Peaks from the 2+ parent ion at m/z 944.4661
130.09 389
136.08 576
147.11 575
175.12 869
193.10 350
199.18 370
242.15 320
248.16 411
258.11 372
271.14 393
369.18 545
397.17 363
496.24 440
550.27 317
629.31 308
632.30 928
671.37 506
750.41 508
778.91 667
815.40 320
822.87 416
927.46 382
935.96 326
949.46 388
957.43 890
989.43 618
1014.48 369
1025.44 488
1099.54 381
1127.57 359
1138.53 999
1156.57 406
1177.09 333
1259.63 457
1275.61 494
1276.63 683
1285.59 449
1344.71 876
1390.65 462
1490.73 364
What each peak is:
* 130.09 = y1-NH3+
* 147.11 = y1+
* 199.18 = a2+
* 248.16 = y2+
* 629.31 = y10-H2O++
* 750.41 = y6+
* 822.87 = y13-NH3++
* 935.96 = precursor-NH3++
* 1025.44 = b8+
* 1138.53 = b9+
* 1275.61 = y10+
* 1276.63 = y10+ 13C
* 1285.59 = b10+
Shortlist: {"LLQEEHC(+57.02)DIFQNLTK": "90%"}
Modifications: carbamidomethylation on C7
Molecular formula: C82H130N22O27S
Theoretical neutral mass: 1886.9196 Da
From protein: Phosphodiesterase (Pde4b, B1AWC9)
Protein positions: 486-500
Observed mass: 1886.918 Da
Residues the ladder does not order: L1-E5, H6-D8, Q11-L13

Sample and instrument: The sample was sourced from Mus musculus. Recorded for this sample: genotype: wild type. The digestion used trypsin. The measurements used Q Exactive Plus as the mass spectrometer and HCD for fragmentation.